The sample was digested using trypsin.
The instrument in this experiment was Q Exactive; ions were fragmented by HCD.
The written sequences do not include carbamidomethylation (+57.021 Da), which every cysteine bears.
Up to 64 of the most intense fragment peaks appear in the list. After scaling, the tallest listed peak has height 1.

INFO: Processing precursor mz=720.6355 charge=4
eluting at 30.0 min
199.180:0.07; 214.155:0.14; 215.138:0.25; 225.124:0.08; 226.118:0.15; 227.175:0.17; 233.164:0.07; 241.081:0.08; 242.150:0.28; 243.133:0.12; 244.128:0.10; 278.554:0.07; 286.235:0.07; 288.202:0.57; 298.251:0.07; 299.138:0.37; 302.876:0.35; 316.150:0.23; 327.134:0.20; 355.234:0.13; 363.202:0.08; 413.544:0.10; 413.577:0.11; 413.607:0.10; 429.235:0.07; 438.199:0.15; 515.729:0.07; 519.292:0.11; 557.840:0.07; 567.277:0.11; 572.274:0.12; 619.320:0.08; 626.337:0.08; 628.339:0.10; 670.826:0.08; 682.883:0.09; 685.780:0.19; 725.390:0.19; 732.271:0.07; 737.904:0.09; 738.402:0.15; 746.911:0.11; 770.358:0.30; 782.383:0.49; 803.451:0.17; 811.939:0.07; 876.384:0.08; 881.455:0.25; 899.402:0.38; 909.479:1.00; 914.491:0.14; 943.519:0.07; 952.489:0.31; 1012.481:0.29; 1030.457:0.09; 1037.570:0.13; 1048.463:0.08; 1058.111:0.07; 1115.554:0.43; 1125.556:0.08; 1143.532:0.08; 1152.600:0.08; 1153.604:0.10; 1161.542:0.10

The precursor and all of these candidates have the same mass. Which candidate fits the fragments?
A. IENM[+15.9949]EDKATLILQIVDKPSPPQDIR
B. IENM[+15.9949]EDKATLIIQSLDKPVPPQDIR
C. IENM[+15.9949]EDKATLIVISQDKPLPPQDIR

Best fit: A

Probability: 0.99
Fragment annotation: y8 909.479, y2 288.202, a2 215.138, y6 725.390, y14^2 803.451, y13-NH3^2 738.402, internal PPQD 438.199, y9 1037.570, internal ILQ 355.234, b2 243.133, b10-H2O^2 572.274, y13^2 746.911, y9^2 519.292, y5 628.339, b10 1161.542, y10 M+1 1153.604, y13-H2O^2 737.904, y12^2 682.883, b9-H2O 1030.457, y10 1152.600, b9 1048.463, y11^2 626.337, y6^2 363.202, b7 876.384, b10-H2O 1143.532, b2-H2O 225.124, b9-H2O^2 515.729, y19-NH3^2 1058.111